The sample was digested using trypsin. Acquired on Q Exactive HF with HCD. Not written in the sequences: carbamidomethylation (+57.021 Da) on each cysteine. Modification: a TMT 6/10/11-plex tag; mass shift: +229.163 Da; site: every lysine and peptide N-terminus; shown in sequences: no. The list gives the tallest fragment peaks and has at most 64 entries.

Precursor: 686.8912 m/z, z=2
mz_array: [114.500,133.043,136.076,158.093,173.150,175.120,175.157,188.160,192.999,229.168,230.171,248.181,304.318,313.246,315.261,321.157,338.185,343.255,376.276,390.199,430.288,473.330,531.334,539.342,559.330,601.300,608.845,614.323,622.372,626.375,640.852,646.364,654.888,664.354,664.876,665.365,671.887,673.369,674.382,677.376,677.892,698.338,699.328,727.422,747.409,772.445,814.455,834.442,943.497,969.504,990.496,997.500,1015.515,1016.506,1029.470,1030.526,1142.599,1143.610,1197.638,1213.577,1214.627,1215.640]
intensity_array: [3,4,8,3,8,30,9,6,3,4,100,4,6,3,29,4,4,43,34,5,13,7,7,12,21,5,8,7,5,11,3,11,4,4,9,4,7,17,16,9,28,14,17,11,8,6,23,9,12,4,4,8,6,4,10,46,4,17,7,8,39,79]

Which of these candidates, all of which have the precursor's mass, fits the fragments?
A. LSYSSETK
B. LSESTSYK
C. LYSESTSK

Selected: B, LSESTSYK. Count of matched b and y ions: 6 for A, 14 for B and 4 for C.

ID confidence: 99%
Annotation: 136.08: imm(Y); 230.17: whole tag; 315.26: a1; 343.26: b1; 376.28: y1; 430.29: b2; 531.33: a3; 539.34: y2; 559.33: b3; 626.38: y3; 646.36: b4; 677.89: precursor-18(2+); 727.42: y4; 747.41: b5; 814.46: y5; 834.44: b6; 943.50: y6; 997.50: b7; 1030.53: y7